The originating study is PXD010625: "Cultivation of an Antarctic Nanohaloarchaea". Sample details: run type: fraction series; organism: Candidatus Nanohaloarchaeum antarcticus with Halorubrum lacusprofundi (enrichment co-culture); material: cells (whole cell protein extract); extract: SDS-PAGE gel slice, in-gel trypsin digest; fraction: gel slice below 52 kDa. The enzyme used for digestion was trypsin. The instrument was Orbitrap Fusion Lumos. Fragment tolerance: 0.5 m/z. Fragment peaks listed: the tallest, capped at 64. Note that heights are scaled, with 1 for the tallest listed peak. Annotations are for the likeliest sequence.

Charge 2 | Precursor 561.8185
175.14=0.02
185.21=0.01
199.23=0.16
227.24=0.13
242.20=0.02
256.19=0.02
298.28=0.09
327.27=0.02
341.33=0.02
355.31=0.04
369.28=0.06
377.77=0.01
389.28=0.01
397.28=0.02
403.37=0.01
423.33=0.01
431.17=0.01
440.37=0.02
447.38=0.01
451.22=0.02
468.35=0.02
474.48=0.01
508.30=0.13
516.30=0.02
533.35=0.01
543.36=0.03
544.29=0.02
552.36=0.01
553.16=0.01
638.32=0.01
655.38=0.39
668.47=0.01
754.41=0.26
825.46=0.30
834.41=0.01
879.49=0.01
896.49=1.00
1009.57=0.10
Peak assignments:
- 175.14: y1
- 199.23: a2
- 227.24: b2
- 298.28: b3
- 369.28: b4
- 440.37: a5
- 468.35: b5
- 508.30: y4
- 655.38: y5
- 754.41: y6
- 825.46: y7
- 896.49: y8
- 1009.57: y9
Call: LLAAVFGFER
Confidence in the match: 0.99
Modifications: none; Chemical formula: C54H83N13O13; Precursor mass error: -0.8 ppm; Explained intensity: 87%; Backbone bonds with an ion: 7 of 9; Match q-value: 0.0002; Neutral mass: 1121.622 Da; Order taken from the database: G7-E9